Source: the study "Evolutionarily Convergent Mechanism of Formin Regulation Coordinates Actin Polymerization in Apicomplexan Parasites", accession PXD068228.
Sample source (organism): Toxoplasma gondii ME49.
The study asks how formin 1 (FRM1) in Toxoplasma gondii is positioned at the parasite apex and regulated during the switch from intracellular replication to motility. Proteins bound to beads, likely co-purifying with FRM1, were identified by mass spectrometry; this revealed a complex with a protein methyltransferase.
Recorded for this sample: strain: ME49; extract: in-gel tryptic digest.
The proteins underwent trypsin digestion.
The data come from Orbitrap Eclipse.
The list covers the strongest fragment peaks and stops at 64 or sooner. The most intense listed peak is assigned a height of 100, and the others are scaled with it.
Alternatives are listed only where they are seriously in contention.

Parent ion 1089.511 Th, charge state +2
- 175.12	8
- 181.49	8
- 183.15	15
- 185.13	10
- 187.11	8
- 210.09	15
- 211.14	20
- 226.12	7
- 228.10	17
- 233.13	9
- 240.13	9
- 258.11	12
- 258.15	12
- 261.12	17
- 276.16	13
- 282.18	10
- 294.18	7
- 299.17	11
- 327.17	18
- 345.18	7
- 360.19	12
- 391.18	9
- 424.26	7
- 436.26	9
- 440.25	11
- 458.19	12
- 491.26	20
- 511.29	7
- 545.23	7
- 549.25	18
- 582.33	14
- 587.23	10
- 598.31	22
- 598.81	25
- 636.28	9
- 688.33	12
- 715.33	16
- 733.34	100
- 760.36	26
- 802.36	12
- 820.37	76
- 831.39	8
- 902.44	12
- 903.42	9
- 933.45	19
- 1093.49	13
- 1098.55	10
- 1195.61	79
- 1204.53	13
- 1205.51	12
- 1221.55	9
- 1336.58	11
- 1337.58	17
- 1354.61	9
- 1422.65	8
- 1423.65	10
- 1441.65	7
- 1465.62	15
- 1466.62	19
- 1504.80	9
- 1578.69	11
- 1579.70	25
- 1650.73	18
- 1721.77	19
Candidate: GTSVLAALEDQC(+57.02)ISPSGTDEK
Chance of being right: 0.99
Runners-up: -
Bond coverage: 13 of 20
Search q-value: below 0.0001
Protein: Myosin-D (Q9XYF6)
Protein positions: 534-554
Organism: Toxoplasma gondii
Order not fixed by the main ion series: G1-V4, L5-A7, G17-T18, E20-K21
Peak annotations: 185.13 is internal LA | 187.11 is internal SV | 228.10 is b3-H2O | 258.15 is y2-H2O | 276.16 is y2 | 327.17 is b4-H2O | 345.18 is b4 | 391.18 is y3 | 440.25 is b5-H2O | 458.19 is internal PSGTD | 511.29 is b6-H2O | 549.25 is y5 | 582.33 is b7-H2O | 636.28 is y6 | 715.33 is y7-H2O | 733.34 is y7 | 802.36 is y8-H2O | 820.37 is y8 | 933.45 is y9 | 1093.49 is y10 | 1204.53 is y11-NH3 | 1221.55 is y11 | 1336.58 is y12 | 1337.58 is y12 M+1 | 1465.62 is y13 | 1466.62 is y13 M+1 | 1578.69 is y14